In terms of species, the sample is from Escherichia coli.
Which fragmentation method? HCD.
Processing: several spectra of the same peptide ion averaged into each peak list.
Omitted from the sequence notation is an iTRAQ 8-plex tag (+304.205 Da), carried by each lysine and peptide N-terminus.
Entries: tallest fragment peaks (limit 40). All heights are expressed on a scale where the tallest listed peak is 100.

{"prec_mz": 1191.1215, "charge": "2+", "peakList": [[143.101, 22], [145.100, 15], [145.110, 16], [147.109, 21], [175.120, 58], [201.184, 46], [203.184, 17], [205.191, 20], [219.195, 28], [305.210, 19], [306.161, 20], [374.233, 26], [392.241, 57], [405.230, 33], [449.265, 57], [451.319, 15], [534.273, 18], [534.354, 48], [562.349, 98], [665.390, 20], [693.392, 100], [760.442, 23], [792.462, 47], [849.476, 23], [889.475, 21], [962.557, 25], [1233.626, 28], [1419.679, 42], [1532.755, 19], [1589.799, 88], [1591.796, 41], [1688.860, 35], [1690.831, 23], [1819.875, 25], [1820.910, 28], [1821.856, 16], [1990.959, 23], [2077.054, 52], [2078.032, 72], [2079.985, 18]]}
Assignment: SGLMVGLGETNEEIIEVMR
Chance of being right: 0.99
Calculated mass: 2380.2285 Da
Matched intensity: 64%
Cleavages seen: 14 of 18
Protein match: Lipoyl synthase (lipA, P60716)
Position in protein: 232-250
Protein's organism: Escherichia coli
Order taken from the database: G8-E9, T10-E12
Assigned peaks: 175.120 [y1]; 306.161 [y2]; 405.230 [y3]; 534.273 [y4]; 760.442 [y6]; 889.475 [y7]; 1233.626 [y10]; 1419.679 [y12]; 1532.755 [y13]; 1589.799 [y14]; 1688.860 [y15]; 1819.875 [y16]; 392.241 [b1]; 449.265 [b2]; 562.349 [b3]; 693.392 [b4]; 792.462 [b5]; 849.476 [b6]; 962.557 [b7]; 534.354 [a3]; 665.390 [a4]; 305.210 [tag ion]